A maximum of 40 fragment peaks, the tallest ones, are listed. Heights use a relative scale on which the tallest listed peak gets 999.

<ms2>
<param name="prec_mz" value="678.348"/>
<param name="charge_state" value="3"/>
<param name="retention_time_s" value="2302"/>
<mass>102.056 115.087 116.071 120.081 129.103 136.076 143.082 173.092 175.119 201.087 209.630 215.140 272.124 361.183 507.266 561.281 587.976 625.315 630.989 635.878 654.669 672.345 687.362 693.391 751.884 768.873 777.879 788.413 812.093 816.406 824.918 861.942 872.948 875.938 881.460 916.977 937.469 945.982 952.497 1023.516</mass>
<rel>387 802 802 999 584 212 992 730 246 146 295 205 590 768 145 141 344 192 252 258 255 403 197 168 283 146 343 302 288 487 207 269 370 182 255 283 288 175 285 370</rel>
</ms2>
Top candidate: AAELEELRASLESSERSR
Estimated confidence: 90%
Elemental formula: C82H141N27O33
Monoisotopic mass: 2032.0185 Da
Intensity explained: 59%
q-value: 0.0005
Termini: one end was not made by the enzyme
What each peak is: 143.082 b_2+ | 115.087 a_2+ | 361.183 y_6++ | 173.092 internal-AE-CO | 272.124 b_3+ | 816.406 y_14-NH3++ | 672.345 precursor-H2O+++ | 102.056 E immonium | 872.948 y_15-NH3++ | 587.976 y_15+++ | 209.630 y_3++ | 937.469 y_16-NH3++ | 751.884 y_13-NH3++ | 654.669 y_17+++ | 881.460 y_15++ | 630.989 y_16+++ | 175.119 y_1+ | 824.918 y_14++ | 687.362 y_12-NH3++ | 945.982 y_16++ | 201.087 internal-AE | 561.281 y_10++

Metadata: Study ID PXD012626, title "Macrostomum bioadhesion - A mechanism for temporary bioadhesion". Origin (species): Macrostomum lignano. Proteins were digested with Lys-N. Peptides were fragmented with HCD and the spectra were recorded on Q Exactive.